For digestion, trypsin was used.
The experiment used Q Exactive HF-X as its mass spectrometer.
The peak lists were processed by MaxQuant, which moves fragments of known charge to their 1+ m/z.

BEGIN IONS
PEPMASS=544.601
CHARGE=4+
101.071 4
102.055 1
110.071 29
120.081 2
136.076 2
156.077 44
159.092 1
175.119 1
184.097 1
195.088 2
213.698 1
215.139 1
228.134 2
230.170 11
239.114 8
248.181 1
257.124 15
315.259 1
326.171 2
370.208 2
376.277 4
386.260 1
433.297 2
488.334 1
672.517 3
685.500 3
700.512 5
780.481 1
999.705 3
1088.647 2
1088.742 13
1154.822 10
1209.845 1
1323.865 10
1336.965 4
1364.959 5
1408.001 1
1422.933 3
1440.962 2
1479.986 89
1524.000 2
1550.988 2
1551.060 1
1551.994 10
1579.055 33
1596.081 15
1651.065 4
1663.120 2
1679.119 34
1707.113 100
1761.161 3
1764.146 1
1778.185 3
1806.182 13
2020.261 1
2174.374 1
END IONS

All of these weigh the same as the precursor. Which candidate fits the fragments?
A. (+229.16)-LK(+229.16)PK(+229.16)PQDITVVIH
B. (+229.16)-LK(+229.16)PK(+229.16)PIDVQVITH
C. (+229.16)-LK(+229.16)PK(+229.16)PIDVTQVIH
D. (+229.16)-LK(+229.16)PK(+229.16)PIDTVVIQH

Answer: B ((+229.16)-LK(+229.16)PK(+229.16)PIDVQVITH).

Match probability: 0.99
Peak labels: 101.071 imm. Q; 110.071 imm. H; 156.077 y1; 215.139 internal IT; 228.134 internal VQ; 230.170 tag ion; 239.114 y2-18; 257.124 y2; 315.259 a1; 326.171 internal PID; 370.208 y3; 672.517 a2; 700.512 b2; 780.481 internal PK(+229.16)PID; 1154.822 b4; 1336.965 a6; 1364.959 b6; 1479.986 b7; 1551.060 a8; 1579.055 b8; 1679.119 a9; 1707.113 b9; 1778.185 a10; 1806.182 b10